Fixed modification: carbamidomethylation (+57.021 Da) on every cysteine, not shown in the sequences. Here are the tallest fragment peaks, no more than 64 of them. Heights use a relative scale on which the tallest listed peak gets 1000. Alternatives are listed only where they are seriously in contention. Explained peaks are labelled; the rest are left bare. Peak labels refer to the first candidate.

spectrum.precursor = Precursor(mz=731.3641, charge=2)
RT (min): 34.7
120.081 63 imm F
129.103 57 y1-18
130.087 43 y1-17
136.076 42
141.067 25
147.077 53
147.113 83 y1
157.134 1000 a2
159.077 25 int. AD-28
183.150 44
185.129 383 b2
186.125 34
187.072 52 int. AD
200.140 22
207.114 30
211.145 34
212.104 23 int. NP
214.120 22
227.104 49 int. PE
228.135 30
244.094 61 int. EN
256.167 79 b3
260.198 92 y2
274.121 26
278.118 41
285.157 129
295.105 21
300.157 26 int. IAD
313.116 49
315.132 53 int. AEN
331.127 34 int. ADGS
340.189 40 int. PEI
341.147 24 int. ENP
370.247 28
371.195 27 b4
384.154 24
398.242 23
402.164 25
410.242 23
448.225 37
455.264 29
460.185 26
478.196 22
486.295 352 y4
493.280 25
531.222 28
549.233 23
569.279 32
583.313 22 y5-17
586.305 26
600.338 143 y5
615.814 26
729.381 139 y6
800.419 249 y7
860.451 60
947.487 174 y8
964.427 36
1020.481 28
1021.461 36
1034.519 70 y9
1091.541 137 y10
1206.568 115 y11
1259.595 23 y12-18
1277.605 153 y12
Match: AIADGSFAENPEIK [99%]
Calculated mass: 1460.7147 Da
Precursor error: -0.7 ppm
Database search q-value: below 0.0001
Measured neutral mass: 1460.714 Da

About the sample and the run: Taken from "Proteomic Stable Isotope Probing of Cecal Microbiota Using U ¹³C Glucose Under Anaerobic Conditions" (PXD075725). Proteomic stable isotope probing was used to identify active members of mouse cecal microbiota that assimilate carbon from glucose. Cecal microbiota were incubated anaerobically in deoxygenated M9 medium with 100% U-13C glucose, and proteins were analysed by metaproteomics to measure 13C incorporation. Sample details: organism: mouse cecal microbiota; treatment: 100% U-13C glucose labelling; medium: deoxygenated M9 medium with 0.3 g/L sodium thioglycolate; setting: anaerobic incubation. Proteolysis: trypsin. Tandem mass spectra were obtained on Orbitrap Fusion Lumos by means of HCD fragmentation.